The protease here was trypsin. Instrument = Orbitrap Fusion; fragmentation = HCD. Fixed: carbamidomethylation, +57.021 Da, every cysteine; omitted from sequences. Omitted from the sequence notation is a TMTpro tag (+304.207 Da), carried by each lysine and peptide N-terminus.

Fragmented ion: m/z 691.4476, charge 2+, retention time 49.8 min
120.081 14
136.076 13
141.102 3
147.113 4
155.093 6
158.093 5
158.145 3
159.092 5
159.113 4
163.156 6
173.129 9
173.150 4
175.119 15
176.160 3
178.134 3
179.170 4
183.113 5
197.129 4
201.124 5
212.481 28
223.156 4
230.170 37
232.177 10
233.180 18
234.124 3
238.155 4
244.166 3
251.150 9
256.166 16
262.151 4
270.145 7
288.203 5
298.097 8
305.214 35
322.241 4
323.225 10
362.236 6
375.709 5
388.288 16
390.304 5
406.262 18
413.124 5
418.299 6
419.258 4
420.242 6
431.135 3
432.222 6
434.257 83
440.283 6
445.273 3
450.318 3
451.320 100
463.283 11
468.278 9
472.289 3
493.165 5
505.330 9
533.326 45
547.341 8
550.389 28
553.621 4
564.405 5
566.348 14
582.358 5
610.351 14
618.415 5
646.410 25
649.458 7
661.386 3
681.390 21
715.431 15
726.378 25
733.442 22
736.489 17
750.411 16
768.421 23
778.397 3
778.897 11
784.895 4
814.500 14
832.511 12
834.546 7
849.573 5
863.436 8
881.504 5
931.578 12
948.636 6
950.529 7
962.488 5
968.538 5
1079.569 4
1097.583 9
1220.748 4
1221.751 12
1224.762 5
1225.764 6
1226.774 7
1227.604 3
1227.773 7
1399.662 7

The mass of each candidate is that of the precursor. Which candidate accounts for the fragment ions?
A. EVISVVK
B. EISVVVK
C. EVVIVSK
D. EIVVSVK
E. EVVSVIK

A

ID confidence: 0.99
Ions assigned: 451.320: y1, 550.389: y2, 649.458: y3, 736.489: y4, 849.573: y5, 948.636: y6, 434.257: b1, 533.326: b2, 646.410: b3, 733.442: b4, 832.511: b5, 931.578: b6, 715.431: b4-H2O, 814.500: b5-H2O, 406.262: a1, 505.330: a2, 618.415: a3, 305.214: whole tag